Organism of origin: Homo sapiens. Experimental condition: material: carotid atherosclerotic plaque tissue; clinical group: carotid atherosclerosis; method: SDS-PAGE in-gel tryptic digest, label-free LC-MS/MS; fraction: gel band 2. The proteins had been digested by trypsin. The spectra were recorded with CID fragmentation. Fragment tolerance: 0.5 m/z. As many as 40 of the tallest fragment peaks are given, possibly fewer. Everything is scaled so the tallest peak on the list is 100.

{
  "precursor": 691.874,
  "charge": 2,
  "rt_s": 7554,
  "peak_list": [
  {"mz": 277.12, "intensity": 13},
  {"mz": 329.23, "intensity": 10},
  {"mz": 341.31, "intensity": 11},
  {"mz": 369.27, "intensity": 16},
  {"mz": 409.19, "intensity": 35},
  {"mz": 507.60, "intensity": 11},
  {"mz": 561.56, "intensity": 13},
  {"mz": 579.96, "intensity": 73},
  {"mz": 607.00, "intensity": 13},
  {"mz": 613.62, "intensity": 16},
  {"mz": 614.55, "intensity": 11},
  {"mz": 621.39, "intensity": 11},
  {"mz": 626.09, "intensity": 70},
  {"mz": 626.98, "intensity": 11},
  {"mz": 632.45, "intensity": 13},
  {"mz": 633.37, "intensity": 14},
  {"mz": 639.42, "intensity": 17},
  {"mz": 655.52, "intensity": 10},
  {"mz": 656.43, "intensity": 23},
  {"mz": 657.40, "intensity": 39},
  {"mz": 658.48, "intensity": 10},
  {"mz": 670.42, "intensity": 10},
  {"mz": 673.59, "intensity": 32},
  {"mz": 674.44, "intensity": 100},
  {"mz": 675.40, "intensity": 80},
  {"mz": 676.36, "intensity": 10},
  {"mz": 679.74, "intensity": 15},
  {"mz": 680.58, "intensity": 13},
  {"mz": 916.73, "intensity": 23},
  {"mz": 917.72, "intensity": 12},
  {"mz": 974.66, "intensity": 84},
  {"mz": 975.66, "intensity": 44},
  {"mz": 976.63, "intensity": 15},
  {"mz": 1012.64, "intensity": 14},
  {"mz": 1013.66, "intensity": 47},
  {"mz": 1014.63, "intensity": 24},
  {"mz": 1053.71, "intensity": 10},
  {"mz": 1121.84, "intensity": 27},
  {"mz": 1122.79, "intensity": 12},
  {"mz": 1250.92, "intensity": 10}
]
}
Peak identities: 409.19 = y3, 561.56 = b10 2+, 607.00 = y10 2+, 621.39 = y5, 626.09 = b11 2+, 974.66 = b9, 975.66 = b9 M+1, 1121.84 = b10, 1122.79 = b10 M+1, 1250.92 = b11
Best hit: GLLQNVHLVFEN, probability 0.40; or another sequence or form, probability 0.60